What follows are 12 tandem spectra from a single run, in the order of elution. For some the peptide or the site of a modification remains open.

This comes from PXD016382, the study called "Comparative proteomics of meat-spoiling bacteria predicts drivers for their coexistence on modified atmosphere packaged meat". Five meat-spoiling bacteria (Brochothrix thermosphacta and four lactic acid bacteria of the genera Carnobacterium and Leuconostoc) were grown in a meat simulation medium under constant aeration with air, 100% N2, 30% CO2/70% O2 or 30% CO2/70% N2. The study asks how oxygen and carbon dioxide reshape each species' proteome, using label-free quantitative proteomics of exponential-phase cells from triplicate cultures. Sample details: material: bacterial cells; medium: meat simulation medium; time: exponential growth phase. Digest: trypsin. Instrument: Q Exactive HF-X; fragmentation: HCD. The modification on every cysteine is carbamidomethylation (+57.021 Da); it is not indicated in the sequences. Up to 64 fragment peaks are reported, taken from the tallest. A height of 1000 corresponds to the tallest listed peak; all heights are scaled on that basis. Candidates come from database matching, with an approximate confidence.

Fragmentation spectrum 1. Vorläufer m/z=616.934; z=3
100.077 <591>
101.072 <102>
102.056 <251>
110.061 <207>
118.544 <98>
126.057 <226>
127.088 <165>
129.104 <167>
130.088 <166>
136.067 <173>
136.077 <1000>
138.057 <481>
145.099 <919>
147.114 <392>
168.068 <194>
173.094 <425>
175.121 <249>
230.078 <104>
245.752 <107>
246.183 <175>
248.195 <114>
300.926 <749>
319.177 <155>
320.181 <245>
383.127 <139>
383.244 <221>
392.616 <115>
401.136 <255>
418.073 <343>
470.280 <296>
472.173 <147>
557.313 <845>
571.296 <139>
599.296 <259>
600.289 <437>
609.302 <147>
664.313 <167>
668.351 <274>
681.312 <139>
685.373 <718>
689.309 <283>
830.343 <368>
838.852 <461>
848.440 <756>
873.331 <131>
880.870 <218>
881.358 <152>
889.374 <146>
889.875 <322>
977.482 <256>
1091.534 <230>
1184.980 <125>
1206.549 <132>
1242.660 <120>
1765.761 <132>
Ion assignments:
101.072: immonium Q
102.056: immonium E
129.104: y1-H2O
130.088: y1-NH3
136.077: immonium Y
145.099: a2
147.114: y1
173.094: b2
230.078: internal-ND
246.183: y2
383.244: y3
401.136: internal-TD[Dehydrated]SD
470.280: y4
472.173: b5
557.313: y5
668.351: y6-NH3
685.373: y6
689.309: y12²⁺
830.343: y15-NH3²⁺
838.852: y15²⁺
848.440: y7
880.870: y16-NH3²⁺
889.374: y16²⁺
977.482: y8
1091.534: y9
1206.549: y10
Assignment: ATD[Dehydrated]SDGNDNEYQSSHVK
Estimated probability: 35%
Lower-ranked matches: ATDSD[Dehydrated]GNDNEYQSSHVK - 35%; ATDS[Dehydrated]DGNDNEYQSSHVK - 20%
Too few site-determining ions to place the modification firmly.

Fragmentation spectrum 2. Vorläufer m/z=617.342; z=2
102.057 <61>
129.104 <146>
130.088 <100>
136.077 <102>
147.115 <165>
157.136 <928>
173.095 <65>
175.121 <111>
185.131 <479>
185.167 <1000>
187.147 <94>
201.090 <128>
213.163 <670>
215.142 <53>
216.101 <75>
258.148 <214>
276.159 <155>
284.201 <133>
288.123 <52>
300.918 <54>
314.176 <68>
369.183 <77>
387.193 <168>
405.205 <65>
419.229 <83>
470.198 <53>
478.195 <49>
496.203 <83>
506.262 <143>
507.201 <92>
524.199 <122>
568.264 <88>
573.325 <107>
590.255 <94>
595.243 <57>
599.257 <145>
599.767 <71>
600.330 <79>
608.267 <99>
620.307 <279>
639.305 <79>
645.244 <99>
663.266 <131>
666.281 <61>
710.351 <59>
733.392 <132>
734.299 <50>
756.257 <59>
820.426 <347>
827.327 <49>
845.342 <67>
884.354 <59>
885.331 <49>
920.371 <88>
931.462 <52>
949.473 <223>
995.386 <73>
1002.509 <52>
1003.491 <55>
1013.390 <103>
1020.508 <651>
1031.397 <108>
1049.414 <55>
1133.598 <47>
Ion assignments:
102.057: immonium E
129.104: y1-H2O
130.088: y1-NH3
147.115: y1
157.136: internal-LA-CO
173.095: internal-AE-CO
185.131: internal-LA
185.167: a2
201.090: internal-AE
213.163: b2
216.101: internal-NT
284.201: b3
288.123: internal-AES
314.176: internal-LAE
419.229: y4
506.262: y5
620.307: y6
733.392: y7
820.426: y8
931.462: y9-H2O
949.473: y9
1002.509: y10-H2O
1003.491: y10-NH3
1020.508: y10
1133.598: y11
Assignment: VLAESINSGNTK selected as M+1
Estimated probability: 99%

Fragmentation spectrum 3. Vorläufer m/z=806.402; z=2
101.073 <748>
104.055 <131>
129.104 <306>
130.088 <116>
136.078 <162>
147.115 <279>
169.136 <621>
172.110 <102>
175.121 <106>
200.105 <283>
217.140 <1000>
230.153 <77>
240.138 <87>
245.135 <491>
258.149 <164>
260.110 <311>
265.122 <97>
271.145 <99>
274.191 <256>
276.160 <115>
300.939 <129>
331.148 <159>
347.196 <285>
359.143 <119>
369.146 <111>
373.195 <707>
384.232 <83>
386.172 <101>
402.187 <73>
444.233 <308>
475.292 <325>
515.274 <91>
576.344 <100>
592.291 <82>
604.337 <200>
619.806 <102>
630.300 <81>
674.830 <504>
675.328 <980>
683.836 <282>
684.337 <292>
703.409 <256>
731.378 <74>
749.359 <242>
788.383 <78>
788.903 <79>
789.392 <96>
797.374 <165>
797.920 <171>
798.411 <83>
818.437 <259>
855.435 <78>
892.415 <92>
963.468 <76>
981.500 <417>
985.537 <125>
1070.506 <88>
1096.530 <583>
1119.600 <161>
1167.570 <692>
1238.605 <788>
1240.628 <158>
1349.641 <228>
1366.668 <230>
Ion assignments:
101.073: immonium Q
104.055: immonium M
129.104: y1-H2O
130.088: y1-NH3
136.078: immonium Y
147.115: y1
172.110: internal-QA-CO
200.105: internal-QA
217.140: a2
245.135: b2
258.149: y2-H2O
260.110: internal-MQ
271.145: internal-QAA
276.160: y2
331.148: internal-MQA
347.196: y3
373.195: b3
386.172: internal-QAAD
402.187: internal-MQAA
444.233: b4
475.292: y4
515.274: b5
604.337: y5
619.806: y11²⁺
630.300: b6
674.830: y12-H2O²⁺
675.328: y12-NH3²⁺
683.836: y12²⁺
684.337: y12²⁺ isotope
703.409: y6
749.359: y13²⁺
818.437: y7
981.500: y8
1096.530: y9
1167.570: y10
1238.605: y11
1349.641: y12-NH3
1366.668: y12
Assignment: LMQAADYDVEKAEK selected as M+1
Estimated probability: 99%

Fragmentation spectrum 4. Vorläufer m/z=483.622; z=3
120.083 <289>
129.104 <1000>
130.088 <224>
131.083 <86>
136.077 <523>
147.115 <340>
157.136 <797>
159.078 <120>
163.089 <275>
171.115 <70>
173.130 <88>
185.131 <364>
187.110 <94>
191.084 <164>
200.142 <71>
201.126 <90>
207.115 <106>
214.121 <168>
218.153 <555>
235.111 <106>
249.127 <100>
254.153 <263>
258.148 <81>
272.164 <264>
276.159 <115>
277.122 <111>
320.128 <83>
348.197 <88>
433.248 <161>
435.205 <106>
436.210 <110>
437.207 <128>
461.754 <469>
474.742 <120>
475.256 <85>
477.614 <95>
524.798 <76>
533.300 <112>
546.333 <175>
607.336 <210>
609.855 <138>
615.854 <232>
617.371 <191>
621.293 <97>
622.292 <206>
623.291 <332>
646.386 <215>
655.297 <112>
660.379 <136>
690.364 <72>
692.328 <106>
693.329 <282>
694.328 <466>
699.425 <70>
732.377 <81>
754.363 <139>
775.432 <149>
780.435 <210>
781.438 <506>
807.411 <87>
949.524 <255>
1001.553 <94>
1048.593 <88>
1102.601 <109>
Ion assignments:
129.104: y1-H2O
130.088: y1-NH3
136.077: immonium Y
147.115: y1
200.142: y2-H2O
201.126: y2-NH3
218.153: y2
254.153: internal-TGL-H2O
272.164: internal-TGL
477.614: precursor-NH3³⁺
524.798: y9²⁺
607.336: b11-NH3²⁺
609.855: y11²⁺
615.854: b11²⁺
660.379: y12²⁺
699.425: y6
949.524: y8
1048.593: y9
Assignment: KTGLVSYLRPDAK selected as M+1
Estimated probability: 99%

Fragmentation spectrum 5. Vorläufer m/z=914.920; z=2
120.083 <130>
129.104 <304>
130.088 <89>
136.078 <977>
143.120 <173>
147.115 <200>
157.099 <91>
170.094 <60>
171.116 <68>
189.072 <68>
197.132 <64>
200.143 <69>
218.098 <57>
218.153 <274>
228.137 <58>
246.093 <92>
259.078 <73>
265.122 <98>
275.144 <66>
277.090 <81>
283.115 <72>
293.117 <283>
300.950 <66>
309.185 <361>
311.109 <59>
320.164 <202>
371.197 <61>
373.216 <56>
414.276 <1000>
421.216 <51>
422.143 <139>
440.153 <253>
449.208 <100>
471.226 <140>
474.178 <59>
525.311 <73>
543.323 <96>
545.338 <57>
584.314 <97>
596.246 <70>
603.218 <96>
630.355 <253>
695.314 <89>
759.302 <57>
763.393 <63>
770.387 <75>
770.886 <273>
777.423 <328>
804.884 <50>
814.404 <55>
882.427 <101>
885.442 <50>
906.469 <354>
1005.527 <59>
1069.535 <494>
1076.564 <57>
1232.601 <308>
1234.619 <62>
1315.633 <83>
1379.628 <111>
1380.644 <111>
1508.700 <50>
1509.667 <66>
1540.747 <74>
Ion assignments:
120.083: immonium F
129.104: a2
130.088: y1-NH3
136.078: immonium Y
143.120: internal-VA-CO
147.115: y1
157.099: b2
171.116: internal-VA
197.132: internal-PV
200.143: y2-H2O
218.153: y2
259.078: internal-EM[Oxidation]-H2O
265.122: internal-YE-CO
277.090: internal-EM[Oxidation]
283.115: internal-M[Oxidation]Y-CO
293.117: internal-YE
311.109: internal-M[Oxidation]Y
320.164: b3
414.276: y4
421.216: a4
422.143: internal-YEM[Oxidation]-H2O
440.153: internal-YEM[Oxidation]
449.208: b4
474.178: internal-M[Oxidation]YY
525.311: y5-H2O
543.323: y5
596.246: b5
603.218: internal-YEM[Oxidation]Y
630.355: y6
695.314: b6-CH4SO
777.423: y7
882.427: precursor-CH4SO²⁺
906.469: y8
1069.535: y9
1232.601: y10
1315.633: y11-CH4SO
1379.628: y11
Assignment: GVYEM[Oxidation]YYEFSEPVAK selected as M+1
Estimated probability: 99%

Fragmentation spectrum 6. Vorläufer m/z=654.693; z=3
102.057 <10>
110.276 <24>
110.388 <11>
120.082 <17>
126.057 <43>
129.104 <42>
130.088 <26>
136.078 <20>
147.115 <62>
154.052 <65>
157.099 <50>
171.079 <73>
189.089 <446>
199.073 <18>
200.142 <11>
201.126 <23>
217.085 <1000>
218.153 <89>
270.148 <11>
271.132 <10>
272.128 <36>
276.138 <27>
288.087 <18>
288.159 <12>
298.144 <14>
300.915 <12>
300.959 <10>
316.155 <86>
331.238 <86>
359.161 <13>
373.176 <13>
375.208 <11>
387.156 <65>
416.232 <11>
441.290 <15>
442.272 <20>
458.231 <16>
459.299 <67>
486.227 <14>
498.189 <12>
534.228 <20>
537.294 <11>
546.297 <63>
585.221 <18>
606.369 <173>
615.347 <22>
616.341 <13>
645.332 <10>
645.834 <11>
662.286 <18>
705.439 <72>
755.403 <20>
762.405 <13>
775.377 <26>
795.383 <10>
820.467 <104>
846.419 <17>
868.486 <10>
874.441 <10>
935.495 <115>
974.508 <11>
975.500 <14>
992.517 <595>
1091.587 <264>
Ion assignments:
102.057: immonium E
120.082: immonium F
129.104: y1-H2O
130.088: y1-NH3
147.115: y1
615.347: y5
755.403: b7
762.405: y6
868.486: b8
Assignment: KPISDVDIATSAFPEEIK selected as M+2
Estimated probability: 60%

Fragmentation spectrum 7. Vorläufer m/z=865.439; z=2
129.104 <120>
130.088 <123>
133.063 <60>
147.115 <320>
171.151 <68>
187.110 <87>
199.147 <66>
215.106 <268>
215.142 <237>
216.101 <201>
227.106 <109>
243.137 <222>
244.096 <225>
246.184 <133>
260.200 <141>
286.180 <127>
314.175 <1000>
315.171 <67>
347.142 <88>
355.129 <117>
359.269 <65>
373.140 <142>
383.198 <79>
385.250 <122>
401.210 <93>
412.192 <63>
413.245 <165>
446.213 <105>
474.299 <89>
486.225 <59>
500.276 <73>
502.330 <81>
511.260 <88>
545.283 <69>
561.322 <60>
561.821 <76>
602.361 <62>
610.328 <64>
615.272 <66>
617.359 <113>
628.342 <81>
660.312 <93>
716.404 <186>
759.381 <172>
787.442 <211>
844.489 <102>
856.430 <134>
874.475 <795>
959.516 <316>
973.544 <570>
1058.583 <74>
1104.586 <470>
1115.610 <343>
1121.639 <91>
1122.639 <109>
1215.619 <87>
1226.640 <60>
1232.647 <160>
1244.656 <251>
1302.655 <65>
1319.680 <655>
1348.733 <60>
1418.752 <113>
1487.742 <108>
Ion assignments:
129.104: y1-H2O
130.088: y1-NH3
147.115: y1
215.142: a2
243.137: b2
260.200: y2
355.129: internal-EN[Deamidated]Q-H2O
373.140: internal-EN[Deamidated]Q
486.225: b4
502.330: y4
615.272: b5
617.359: y5
844.489: y7
856.430: precursor-H2O²⁺
959.516: y8
1058.583: y9
1115.610: y10
1226.640: y11-H2O
1244.656: y11
1487.742: y13
Assignment: IEN[Deamidated]QEGVDNIDEILK
Estimated probability: 90%
Lower-ranked matches: IENQ[Deamidated]EGVDNIDEILK - 10%
Too few site-determining ions to place the modification firmly.

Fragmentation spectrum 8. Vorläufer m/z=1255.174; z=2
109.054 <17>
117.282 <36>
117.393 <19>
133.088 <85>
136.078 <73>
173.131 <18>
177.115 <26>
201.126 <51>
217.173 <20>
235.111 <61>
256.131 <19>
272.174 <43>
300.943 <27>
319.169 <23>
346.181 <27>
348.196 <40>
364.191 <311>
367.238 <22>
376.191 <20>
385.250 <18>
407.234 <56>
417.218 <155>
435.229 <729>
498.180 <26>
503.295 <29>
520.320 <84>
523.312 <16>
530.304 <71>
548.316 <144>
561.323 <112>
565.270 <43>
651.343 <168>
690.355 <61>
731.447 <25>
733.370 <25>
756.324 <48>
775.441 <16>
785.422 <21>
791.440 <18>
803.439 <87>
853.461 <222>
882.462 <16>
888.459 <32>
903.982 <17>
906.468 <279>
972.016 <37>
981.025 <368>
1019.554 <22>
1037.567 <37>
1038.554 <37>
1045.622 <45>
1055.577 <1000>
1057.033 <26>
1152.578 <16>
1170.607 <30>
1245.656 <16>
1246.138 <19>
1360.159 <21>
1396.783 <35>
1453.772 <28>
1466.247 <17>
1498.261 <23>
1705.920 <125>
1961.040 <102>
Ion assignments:
136.078: immonium Y
173.131: a2
201.126: b2
235.111: internal-YA
256.131: internal-PGT
272.174: y2
346.181: b3-H2O
348.196: internal-LYA
364.191: b3
407.234: a4
417.218: b4-H2O
435.229: b4
520.320: a5
530.304: b5-H2O
548.316: b5
561.323: y5
565.270: internal-PGTPPD
651.343: internal-PPDLLD
733.370: y7
775.441: a8
803.439: b8
853.461: y16²⁺
903.982: y17²⁺
972.016: y19-H2O²⁺
981.025: y19²⁺
1037.567: y20²⁺
1038.554: y10-NH3
1055.577: y10
1170.607: y11
1396.783: y13
1453.772: b14
1705.920: y16
1961.040: y19
Assignment: SLYAIPGTPPDLLDPPKGDAFAPR selected as M+1
Estimated probability: 99%

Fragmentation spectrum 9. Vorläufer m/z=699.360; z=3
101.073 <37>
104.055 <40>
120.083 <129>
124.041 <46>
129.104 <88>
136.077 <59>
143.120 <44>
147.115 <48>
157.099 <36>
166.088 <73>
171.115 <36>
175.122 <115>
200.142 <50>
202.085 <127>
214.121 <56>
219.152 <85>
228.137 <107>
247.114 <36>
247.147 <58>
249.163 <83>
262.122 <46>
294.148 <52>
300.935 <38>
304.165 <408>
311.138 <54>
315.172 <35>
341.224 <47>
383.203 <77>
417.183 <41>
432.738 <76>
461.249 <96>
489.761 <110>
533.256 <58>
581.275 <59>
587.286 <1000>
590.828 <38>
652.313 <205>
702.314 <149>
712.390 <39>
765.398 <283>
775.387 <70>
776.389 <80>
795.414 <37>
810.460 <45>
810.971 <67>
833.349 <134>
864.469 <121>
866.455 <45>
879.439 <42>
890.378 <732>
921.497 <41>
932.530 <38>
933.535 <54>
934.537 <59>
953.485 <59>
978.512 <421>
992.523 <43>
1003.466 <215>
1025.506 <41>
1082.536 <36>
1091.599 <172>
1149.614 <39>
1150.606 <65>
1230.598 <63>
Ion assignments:
104.055: immonium M
129.104: internal-VG-CO
143.120: internal-GL-CO
157.099: internal-VG
171.115: internal-GL
175.122: y1
214.121: internal-VGG
228.137: internal-GGL
294.148: y5²⁺
304.165: y2
341.224: internal-ALVG
383.203: b8²⁺
417.183: y7²⁺
432.738: b9²⁺
461.249: b10²⁺
489.761: b11²⁺
581.275: b6
587.286: y5
652.313: b7
702.314: y6
765.398: b8
833.349: y7
864.469: b9
890.378: y8
921.497: b10
978.512: b11
1003.466: y9
1091.599: b12
1230.598: y12
Assignment: GHGTDIALVGGLLGMDPADER selected as M+2
Estimated probability: 99%

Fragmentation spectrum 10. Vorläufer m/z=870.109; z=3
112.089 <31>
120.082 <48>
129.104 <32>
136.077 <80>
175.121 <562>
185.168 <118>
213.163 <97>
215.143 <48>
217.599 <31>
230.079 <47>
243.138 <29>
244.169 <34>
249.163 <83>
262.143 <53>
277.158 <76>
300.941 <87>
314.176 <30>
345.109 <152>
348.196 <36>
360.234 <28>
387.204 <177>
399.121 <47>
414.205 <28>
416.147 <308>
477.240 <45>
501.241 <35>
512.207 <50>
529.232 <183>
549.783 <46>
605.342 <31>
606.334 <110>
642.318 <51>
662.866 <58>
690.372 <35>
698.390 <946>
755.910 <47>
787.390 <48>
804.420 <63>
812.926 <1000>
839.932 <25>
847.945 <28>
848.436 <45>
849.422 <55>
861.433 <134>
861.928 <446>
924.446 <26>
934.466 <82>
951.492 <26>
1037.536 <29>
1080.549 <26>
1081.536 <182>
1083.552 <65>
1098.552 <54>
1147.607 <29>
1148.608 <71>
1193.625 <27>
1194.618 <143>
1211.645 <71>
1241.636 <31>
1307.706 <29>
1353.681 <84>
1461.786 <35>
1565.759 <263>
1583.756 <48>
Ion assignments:
120.082: immonium F
129.104: y1-H2O
136.077: immonium Y
185.168: a2
213.163: b2
244.169: y2
360.234: b3
1083.552: y9
1241.636: y11
Assignment: VLFMDAGYIVEQGTPTEVFEHPK selected as M+1
Estimated probability: 35%

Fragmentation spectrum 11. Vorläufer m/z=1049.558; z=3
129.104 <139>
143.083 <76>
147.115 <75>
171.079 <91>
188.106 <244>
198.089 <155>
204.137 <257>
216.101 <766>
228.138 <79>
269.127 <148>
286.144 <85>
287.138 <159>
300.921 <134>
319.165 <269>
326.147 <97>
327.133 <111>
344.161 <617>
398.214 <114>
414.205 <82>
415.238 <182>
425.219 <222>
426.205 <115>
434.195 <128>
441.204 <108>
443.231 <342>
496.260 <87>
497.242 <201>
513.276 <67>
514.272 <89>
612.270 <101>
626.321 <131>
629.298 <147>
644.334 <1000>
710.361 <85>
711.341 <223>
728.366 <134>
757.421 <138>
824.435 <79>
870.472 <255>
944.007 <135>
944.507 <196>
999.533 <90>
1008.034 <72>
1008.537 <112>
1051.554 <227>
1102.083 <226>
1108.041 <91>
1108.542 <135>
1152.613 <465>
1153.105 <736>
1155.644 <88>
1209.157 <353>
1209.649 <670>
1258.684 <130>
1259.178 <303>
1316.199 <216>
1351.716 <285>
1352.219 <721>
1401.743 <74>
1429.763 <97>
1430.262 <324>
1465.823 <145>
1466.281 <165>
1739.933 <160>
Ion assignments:
129.104: y1-H2O
147.115: y1
188.106: a2
198.089: b2-H2O
204.137: y2
216.101: b2
228.138: internal-AGV
269.127: b3-H2O
286.144: internal-VAD
287.138: b3
319.165: y3
326.147: b4-H2O
327.133: b4-NH3
344.161: b4
415.238: a5
425.219: b5-H2O
426.205: b5-NH3
434.195: y4
441.204: internal-PLDD
443.231: b5
496.260: b6-H2O
497.242: b6-NH3
514.272: b6
612.270: b7-NH3
626.321: y6-H2O
629.298: b7
644.334: y6
710.361: b8-H2O
711.341: b8-NH3
728.366: b8
757.421: y7
824.435: b9-NH3
870.472: y16²⁺
944.007: y17²⁺
944.507: y17²⁺ isotope
1008.034: y18²⁺
1008.537: y18²⁺ isotope
1051.554: y19²⁺
1102.083: y20²⁺
1152.613: y21²⁺
1153.105: y21²⁺ isotope
1155.644: y10
1209.157: y22²⁺
1209.649: y22²⁺ isotope
1258.684: y23²⁺
1259.178: y23²⁺ isotope
1316.199: y24²⁺
1351.716: y25²⁺
1352.219: y25²⁺ isotope
1429.763: y27²⁺
1430.262: y27²⁺ isotope
1739.933: y16
Assignment: NTAGVADVITTSQFPGTTLDRIEIPLDDGK selected as M+2
Estimated probability: 99%

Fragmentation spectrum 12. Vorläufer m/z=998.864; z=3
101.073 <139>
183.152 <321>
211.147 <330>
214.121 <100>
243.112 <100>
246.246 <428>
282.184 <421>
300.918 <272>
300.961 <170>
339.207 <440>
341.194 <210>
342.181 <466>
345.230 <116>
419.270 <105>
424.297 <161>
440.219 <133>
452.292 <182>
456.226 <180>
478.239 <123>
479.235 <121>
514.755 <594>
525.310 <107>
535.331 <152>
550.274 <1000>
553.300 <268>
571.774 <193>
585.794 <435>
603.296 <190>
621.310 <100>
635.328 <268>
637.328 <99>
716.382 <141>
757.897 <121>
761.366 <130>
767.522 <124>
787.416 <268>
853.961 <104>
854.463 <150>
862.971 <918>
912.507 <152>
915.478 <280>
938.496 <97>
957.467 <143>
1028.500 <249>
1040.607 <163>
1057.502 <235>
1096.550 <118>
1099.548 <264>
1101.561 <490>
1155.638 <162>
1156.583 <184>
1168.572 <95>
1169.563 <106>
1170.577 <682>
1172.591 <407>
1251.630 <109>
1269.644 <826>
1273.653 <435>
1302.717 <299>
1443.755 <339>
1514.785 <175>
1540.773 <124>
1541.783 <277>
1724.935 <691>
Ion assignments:
101.073: immonium Q
183.152: a2
211.147: b2
214.121: internal-NV
282.184: internal-PLA
339.207: internal-AAVP
341.194: y3
440.219: internal-PENV
452.292: internal-PLAGL
456.226: y4
525.310: a5
553.300: b5
603.296: y5
637.328: y11²⁺
716.382: y6
757.897: y14²⁺
787.416: y7
853.961: y16-H2O²⁺
854.463: y16-NH3²⁺
862.971: y16²⁺
912.507: y17²⁺
915.478: y8
957.467: b9
1028.500: b10
1099.548: b11
1101.561: y9
1170.577: b12
1172.591: y10
1251.630: b13-H2O
1269.644: b13
1273.653: y11
1443.755: y13
1514.785: y14
1724.935: y16
Assignment: IPENVTSSEAAAVPLAGLTAWQALFDHGK selected as M+1
Estimated probability: 80%
Lower-ranked matches: PIENVTSSEAAAVPLAGLTAWQALFDHGK selected as M+1 - 15%
Two adjacent residues could be the other way round.